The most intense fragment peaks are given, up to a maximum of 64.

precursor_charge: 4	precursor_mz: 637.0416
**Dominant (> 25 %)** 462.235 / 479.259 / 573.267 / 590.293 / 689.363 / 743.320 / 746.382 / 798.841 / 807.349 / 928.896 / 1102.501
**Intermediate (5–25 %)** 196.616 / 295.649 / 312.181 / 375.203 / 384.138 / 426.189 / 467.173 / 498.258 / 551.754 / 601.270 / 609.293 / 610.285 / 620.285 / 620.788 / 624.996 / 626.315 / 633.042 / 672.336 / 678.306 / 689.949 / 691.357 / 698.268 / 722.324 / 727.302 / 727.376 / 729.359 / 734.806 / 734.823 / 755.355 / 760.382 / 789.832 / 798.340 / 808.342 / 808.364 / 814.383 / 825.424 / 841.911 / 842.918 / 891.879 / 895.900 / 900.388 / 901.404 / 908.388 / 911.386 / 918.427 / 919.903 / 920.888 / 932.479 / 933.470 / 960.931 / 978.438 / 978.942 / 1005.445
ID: KGEFQVGWQMDHPSYEQWHR
Assignment confidence: firm
Close rivals: nothing close
Modifications: none | Chemical formula: C115H157N33O32S | Monoisotopic mass: 2544.1393 Da | Precursor error: -0.8 ppm | Matched intensity: 73% | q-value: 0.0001 | From protein: Uncharacterized protein (XAT740_LOCUS11819, A0A814EUF6) | Measured neutral mass: 2544.137 Da
Peak annotations: 312.18 is y(2), 498.26 is y(3), 626.32 is y(4), 755.36 is y(5), 918.43 is y(6), 1005.45 is y(7), 1102.50 is y(8), 551.75 is y(8)^2, 620.29 is y(9)^2, 743.32 is y(11)^2, 807.35 is y(12)^2, 900.39 is y(13)^2, 928.90 is y(14)^2, 978.44 is y(15)^2, 462.24 is b(4), 590.29 is b(5), 295.65 is b(5)^2, 689.36 is b(6), 746.38 is b(7), 932.48 is b(8), 722.32 is b(12)^2, 814.38 is b(14)^2, 895.90 is b(15)^2, 609.29 is y(4)-NH3, 901.40 is y(6)-NH3, 734.81 is y(11)-NH3^2, 798.34 is y(12)-H2O^2, 798.84 is y(12)-NH3^2, 891.88 is y(13)-NH3^2, 919.90 is y(14)-H2O^2, 573.27 is b(5)-NH3, 672.34 is b(6)-NH3, 729.36 is b(7)-NH3, 375.20 is internal FQV, 620.79 is y(9)^2 M+1, 978.94 is y(15)^2 M+1

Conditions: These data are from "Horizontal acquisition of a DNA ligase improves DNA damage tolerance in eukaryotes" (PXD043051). Derived from Adineta vaga. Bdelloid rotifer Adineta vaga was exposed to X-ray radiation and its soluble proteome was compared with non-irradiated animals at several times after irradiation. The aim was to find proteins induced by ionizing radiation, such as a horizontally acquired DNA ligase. Sample conditions: material: whole animal soluble protein extract. The enzyme used for digestion was trypsin. Instrument used: timsTOF Pro.